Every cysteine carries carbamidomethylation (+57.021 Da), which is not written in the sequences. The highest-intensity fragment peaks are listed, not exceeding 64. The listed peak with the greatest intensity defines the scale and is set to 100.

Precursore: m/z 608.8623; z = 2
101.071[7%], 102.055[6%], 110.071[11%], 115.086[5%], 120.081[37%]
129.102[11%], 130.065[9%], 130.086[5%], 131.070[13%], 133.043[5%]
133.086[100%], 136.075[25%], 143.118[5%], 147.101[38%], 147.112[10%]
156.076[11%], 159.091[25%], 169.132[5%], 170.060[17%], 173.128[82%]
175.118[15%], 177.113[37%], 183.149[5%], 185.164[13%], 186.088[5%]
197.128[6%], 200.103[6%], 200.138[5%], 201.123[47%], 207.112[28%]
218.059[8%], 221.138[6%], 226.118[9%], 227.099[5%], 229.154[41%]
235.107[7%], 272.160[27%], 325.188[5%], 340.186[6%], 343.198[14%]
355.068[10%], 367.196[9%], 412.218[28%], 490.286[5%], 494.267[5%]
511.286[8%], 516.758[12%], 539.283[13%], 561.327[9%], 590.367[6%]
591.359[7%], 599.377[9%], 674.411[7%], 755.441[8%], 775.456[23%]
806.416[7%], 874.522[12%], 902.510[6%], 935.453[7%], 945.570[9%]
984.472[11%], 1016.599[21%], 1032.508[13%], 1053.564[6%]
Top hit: SIAAVTLAETLK
Confidence in the match: firm, 99%
Modified residues: none | Calculated monoisotopic mass: 1215.7075 Da | Precursor mass error: +2.1 ppm | Share of listed intensity explained: 30% | Bond coverage: 8 of 11 | Order taken from the database: S1-I2, E9-L11
Peak identities: 102.06 is Imm-E, 129.10 is y1-H2O, 130.09 is y1-NH3, 147.11 is y1, 173.13 is a2, 201.12 is b2, 272.16 is b3, 325.19 is b4-H2O, 343.20 is b4, 490.29 is y4, 561.33 is y5, 674.41 is y6, 775.46 is y7, 874.52 is y8, 945.57 is y9, 1016.60 is y10

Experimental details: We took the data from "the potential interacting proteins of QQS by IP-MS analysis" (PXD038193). The analysed material came from Arabidopsis thaliana. Experimental condition: material: anthers; time: flower stage 12-15; genotype: QQS overexpression (35S:QQS-GFP); extract: anti-GFP immunoprecipitation. The digest was prepared with trypsin. Measured on LTQ (HCD).